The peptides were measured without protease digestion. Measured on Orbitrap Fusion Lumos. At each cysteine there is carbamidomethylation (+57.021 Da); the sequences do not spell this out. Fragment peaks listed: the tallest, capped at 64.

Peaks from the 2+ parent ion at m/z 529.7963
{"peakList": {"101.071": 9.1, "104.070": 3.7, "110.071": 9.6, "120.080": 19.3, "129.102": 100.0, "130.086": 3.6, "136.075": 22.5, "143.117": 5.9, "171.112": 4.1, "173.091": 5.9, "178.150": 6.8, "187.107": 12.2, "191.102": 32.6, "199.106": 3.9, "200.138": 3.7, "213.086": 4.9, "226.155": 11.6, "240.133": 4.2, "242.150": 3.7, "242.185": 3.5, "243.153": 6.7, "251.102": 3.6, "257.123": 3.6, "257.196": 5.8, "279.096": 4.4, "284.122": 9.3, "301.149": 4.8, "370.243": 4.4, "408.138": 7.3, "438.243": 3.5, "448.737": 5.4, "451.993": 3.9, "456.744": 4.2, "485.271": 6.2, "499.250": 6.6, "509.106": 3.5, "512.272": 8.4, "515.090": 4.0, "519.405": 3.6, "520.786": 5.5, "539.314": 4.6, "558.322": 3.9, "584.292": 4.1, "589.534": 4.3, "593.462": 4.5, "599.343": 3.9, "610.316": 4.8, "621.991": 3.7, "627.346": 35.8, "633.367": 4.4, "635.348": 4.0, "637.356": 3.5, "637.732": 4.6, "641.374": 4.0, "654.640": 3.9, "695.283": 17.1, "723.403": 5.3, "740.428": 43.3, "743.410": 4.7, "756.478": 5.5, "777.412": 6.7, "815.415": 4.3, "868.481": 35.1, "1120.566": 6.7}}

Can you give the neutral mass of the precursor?
1057.578 Da = 2 × (m/z − 1.00728).

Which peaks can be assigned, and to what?
y2 +TA 191.102
b2 +KI 242.185
b3 +Q 370.243
b5 +QE 627.346
b6 +L 740.428
b7 +Q 868.481
b8^2+ +T 485.271
y2-18 173.091
y3-18 301.149
b5-17 610.316
b6-17 723.403
precursor-18^2+ 520.786
internal-IQQE 499.250
imm. Q 101.071

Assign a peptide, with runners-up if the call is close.
KIQQELQTA (0.99)

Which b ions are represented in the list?
b2, b3, b5, b6, b7 and b8.